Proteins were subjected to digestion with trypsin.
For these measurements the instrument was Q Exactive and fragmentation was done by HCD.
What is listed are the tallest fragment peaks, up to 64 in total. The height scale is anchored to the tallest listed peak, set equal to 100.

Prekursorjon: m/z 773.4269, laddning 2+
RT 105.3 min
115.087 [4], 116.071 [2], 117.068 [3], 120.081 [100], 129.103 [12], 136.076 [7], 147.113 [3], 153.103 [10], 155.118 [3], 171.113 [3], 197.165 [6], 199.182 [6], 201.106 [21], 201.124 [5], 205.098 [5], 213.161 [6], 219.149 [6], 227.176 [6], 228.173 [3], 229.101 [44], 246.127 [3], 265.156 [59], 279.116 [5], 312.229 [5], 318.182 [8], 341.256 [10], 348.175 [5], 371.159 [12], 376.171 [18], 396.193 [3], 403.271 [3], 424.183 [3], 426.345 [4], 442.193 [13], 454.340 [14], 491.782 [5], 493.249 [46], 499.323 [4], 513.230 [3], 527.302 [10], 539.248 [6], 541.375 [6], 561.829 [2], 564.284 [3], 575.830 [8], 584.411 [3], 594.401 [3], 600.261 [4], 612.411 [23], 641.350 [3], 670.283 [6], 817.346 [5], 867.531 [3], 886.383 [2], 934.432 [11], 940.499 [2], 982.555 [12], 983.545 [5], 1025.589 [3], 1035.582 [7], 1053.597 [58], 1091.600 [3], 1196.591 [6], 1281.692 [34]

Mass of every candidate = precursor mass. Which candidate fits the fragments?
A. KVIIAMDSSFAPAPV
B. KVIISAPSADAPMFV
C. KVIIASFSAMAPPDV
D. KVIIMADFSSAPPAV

B. Matched b and y ions per candidate: 3 for A, 18 for B, 5 for C and 3 for D.

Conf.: 0.99
Assignments: 265.16: y(2) | 396.19: y(3) | 493.25: y(4) | 564.28: y(5) | 934.43: y(9) | 228.17: b(2) | 341.26: b(3) | 454.34: b(4) | 541.38: b(5) | 612.41: b(6) | 867.53: b(9) | 982.56: b(10) | 491.78: b(10)(2+) | 1053.60: b(11) | 527.30: b(11)(2+) | 575.83: b(12)(2+) | 1281.69: b(13) | 641.35: b(13)(2+) | 594.40: b(6)-H2O | 1035.58: b(11)-H2O | 426.35: a(4) | 584.41: a(6) | 199.18: internal-II-CO | 201.11: internal-PM-CO | 201.12: internal-IS | 213.16: internal-VI | 227.18: internal-II | 229.10: internal-PM | 279.12: internal-MF | 371.16: internal-PSAD | 376.17: internal-PMF | 442.19: internal-PSADA | 539.25: internal-PSADAP | 120.08: imm. F